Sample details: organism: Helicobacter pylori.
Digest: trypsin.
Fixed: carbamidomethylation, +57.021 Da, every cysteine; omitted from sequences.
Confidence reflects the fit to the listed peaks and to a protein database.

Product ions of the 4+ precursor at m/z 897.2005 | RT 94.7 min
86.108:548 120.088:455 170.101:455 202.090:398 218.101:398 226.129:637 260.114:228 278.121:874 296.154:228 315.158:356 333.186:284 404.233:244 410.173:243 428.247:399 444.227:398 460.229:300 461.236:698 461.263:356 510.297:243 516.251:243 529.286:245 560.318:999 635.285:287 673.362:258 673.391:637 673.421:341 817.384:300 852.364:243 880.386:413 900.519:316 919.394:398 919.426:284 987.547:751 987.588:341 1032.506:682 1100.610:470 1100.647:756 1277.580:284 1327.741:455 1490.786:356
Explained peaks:
218.10,a2
315.16,a3
333.19,y3
404.23,y4
410.17,int(NSHA)
428.25,int(NILS)
444.23,y5-NH3
461.24,y5
560.32,y6
635.29,int(PQNSHA)
673.39,y7
817.38,b16-H2O^2
852.36,a8
880.39,b8
900.52,y9
987.55,y10
1032.51,b10-H2O
1100.65,y11
1277.58,b12
1327.74,y13
1490.79,y14
Peptide matches:
#1 NMPQNSHAIGNIIGGFMQANYNILSNLIVGAGTR | 90%
Formula: C155H249N47O47S2 | Share of listed intensity explained: 57% | Bond coverage: 12 of 33 | From protein: TonB-dependent receptor (B0X41_01930, A0AB36KEU0) | Protein's organism: Helicobacter pylori | Order not fixed by the main ion series: N1-A8, I9-I12, I13-N20, N22-I23, N26-L27, G32-R34